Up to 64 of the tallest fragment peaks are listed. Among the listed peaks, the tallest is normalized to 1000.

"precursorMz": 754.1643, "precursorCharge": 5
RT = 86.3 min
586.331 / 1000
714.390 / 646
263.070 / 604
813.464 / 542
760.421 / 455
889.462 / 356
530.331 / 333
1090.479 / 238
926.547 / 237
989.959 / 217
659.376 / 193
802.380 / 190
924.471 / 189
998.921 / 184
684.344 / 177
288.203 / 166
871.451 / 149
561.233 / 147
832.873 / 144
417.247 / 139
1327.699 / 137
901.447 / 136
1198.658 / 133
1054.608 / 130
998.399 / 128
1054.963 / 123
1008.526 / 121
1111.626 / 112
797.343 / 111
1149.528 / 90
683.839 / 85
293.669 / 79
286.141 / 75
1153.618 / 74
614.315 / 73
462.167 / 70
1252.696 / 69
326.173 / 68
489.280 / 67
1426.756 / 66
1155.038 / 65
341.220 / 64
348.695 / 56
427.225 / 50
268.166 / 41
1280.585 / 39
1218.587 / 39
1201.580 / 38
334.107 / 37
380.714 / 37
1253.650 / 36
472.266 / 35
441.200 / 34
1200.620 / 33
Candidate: RTFSYDEIHGQDSGAEDSIAKQIESLETELELR (very likely, 90%)
Modified residues: none | Chemical formula: C160H252N44O61 | From protein: Chromosome-associated kinesin KIF4 (Kif4, P33174) | Location: 799-831 | Precursor neutral mass: 3765.785 Da | Order not fixed by the main ion series: R1-H9, G10-G14, E16-I19, K21-L26, L32-R33
Ion assignments:
586.331 / 1000 none
714.390 / 646 none
263.070 / 604 none
813.464 / 542 none
760.421 / 455 y_6
889.462 / 356 y_7
530.331 / 333 y_4
1090.479 / 238 b_20^2
926.547 / 237 none
989.959 / 217 none
659.376 / 193 y_5
802.380 / 190 none
924.471 / 189 none
998.921 / 184 none
684.344 / 177 none
288.203 / 166 y_2
871.451 / 149 y_7-18
561.233 / 147 none
832.873 / 144 b_15^2
417.247 / 139 y_3
1327.699 / 137 none
901.447 / 136 none
1198.658 / 133 none
1054.608 / 130 none
998.399 / 128 none
1054.963 / 123 b_19^2
1008.526 / 121 none
1111.626 / 112 none
797.343 / 111 b_14^2
1149.528 / 90 b_9
683.839 / 85 none
293.669 / 79 none
286.141 / 75 none
1153.618 / 74 none
614.315 / 73 none
462.167 / 70 none
1252.696 / 69 none
326.173 / 68 none
489.280 / 67 none
1426.756 / 66 none
1155.038 / 65 none
341.220 / 64 none
348.695 / 56 none
427.225 / 50 none
268.166 / 41 none
1280.585 / 39 none
1218.587 / 39 none
1201.580 / 38 none
334.107 / 37 none
380.714 / 37 y_6^2
1253.650 / 36 none
472.266 / 35 none
441.200 / 34 none
1200.620 / 33 y_10-18

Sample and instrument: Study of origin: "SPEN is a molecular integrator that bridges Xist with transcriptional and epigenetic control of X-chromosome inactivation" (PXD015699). Sample source (organism): Mus musculus. Conditions of this sample: material: nuclear extract; extract: GFP-trap immunoprecipitate. The protein sample was treated with trypsin for digestion. Acquired on Q Exactive HF-X with HCD.